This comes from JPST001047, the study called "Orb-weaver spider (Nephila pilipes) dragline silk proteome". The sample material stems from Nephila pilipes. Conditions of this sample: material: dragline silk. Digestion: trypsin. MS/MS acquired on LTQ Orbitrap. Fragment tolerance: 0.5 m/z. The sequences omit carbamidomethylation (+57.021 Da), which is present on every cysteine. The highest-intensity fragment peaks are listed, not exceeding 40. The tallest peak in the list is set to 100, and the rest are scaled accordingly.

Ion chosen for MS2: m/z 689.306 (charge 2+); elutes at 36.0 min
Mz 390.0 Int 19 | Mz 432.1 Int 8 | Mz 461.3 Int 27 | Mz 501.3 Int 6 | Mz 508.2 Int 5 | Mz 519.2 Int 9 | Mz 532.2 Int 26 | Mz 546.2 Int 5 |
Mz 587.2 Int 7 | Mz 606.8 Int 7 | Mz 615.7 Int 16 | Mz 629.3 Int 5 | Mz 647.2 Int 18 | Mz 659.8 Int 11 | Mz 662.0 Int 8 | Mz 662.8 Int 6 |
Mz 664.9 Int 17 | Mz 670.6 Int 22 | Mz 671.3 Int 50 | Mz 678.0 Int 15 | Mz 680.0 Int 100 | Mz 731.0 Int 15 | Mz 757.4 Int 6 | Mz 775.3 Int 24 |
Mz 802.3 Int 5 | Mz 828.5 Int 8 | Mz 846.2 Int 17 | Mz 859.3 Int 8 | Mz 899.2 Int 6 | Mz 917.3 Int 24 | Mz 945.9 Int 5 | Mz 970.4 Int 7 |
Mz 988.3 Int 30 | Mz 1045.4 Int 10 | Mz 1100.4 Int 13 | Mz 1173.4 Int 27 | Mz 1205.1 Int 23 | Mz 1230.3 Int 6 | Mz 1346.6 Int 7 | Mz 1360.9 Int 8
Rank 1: GYGPGSGAGAAAAGGAGE 99%
Share of listed intensity explained: 62%
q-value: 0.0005
Protein match: Major ampullate spidroin 3C variant 1 (MaSp3C1, A0A8X6USJ2)
Stretches of unproven order: G1-G3, P4-G5, G9-A10, G15-A16
Fragment annotation:
* 390.0 = y5
* 461.3 = y6
* 532.2 = y7
* 802.3 = y11
* 859.3 = y12
* 1100.4 = y15
* 432.1 = b5
* 519.2 = b6
* 647.2 = b8
* 775.3 = b10
* 846.2 = b11
* 917.3 = b12
* 988.3 = b13
* 1045.4 = b14
* 1173.4 = b16
* 1230.3 = b17
* 501.3 = b6-H2O
* 629.3 = b8-H2O
* 899.2 = b12-H2O
* 970.4 = b13-H2O
* 680.0 = precursor-H2O 2+